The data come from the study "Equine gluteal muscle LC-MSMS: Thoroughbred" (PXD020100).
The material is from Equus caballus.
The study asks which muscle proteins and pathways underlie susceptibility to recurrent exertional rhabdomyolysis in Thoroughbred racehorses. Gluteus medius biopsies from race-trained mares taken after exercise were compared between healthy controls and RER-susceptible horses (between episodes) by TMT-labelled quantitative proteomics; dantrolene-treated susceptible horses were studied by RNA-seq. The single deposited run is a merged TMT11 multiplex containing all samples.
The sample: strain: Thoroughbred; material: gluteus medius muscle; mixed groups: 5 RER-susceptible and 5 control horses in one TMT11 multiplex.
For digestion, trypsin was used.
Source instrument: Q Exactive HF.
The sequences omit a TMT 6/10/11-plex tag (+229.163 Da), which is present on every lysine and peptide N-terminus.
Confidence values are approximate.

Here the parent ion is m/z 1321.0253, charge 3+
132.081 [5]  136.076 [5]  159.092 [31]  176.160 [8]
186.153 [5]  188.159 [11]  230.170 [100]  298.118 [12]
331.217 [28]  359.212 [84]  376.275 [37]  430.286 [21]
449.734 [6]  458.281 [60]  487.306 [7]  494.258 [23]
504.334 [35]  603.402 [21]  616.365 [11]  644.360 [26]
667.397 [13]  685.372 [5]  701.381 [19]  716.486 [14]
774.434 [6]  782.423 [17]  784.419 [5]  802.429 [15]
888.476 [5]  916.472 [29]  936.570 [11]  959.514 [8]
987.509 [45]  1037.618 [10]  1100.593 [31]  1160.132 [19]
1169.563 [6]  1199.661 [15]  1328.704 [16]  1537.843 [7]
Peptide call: EVWGTNALVEWQPPKDDGNSEITGYLVQK - firm
Monoisotopic mass: 3960.0878 Da
Mass error: -8.5 ppm
Bond coverage: 18 of 28
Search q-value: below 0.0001
Protein: Myosin-binding protein C, fast-type (MYBPC2, A0A3Q2KR66)
Measured neutral mass: 3960.054 Da
Stretches of unproven order: W11-Q12, P13-D17, G18-I22, G24-Y25
Peak labels: y1 376.275, y2 504.334, y3 603.402, y4 716.486, y6 936.570, y7 1037.618, y12 1537.843, y17(2+) 1160.132, b1 359.212, b2 458.281, b3 644.360, b4 701.381, b5 802.429, b6 916.472, b7 987.509, b8 1100.593, b9 1199.661, b10 1328.704, y2-NH3 487.306, b5-H2O 784.419, a1 331.217, a2 430.286, a3 616.365, a5 774.434, a6 888.476, a7 959.514, internal-PPKD 667.397, internal-PKDD 685.372, internal-PPKDD 782.423, imm(Y) 136.076, imm(W) 159.092, tag ion 230.170